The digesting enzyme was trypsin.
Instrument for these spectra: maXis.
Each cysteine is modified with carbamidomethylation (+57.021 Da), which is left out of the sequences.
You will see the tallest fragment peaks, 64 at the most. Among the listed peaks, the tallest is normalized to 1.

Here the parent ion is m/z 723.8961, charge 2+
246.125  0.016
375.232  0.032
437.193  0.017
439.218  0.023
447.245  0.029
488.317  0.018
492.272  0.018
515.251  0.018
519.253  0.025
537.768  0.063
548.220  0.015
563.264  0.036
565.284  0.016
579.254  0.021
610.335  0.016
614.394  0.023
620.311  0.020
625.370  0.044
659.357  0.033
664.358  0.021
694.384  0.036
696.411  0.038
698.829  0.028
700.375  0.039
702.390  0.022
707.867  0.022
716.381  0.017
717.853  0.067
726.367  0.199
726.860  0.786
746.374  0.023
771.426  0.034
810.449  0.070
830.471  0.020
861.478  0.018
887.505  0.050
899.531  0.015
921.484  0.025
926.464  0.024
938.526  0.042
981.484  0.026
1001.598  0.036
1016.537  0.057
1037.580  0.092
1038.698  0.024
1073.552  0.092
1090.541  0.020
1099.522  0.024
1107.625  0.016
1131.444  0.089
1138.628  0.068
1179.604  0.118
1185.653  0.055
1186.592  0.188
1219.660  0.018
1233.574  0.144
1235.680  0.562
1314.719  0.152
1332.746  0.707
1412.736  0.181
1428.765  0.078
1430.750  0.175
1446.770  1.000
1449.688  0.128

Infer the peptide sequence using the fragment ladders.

The precursor m/z of 723.8961 at charge 2+ translates to a neutral mass of 1445.778 Da.

From a start of water plus a proton (19.018), the y ions read from the C-terminal end:
y(n) 375.232: +356.214 = an unassigned stretch
y(n) 488.317: +113.085 = L/I
y(n) 625.370: +137.053 = H
y(n) 696.411: +71.041 = A
y(n) 810.449: +114.038 = N
y(n) 938.526: +128.077 = Q
y(n) 1037.580: +99.054 = V
y(n) 1138.628: +101.048 = T
y(n) 1235.680: +97.052 = P
y(n) 1332.746: +97.066 = P
From the final y ion to the full peptide (MH+): 114.04 = N

Partial sequence: NPPTVQNAHL{356.214}. Mass does not tell L from I, so L stands for either.

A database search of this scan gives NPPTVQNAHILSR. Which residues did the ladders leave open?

LSR accounts for the 356.214 gap (calc. 356.217).
The peptide's calculated mass is 1445.774 Da.

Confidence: almost certain
Peaks accounted for: 375.23 = y3; 488.32 = y4; 620.31 = b6-NH3; 625.37 = y5; 696.41 = y6; 810.45 = y7; 921.48 = y8-NH3; 938.53 = y8; 1037.58 = y9; 1138.63 = y10; 1185.65 = b11; 1235.68 = y11; 1314.72 = y12-H2O; 1332.75 = y12; 1446.77 = precursor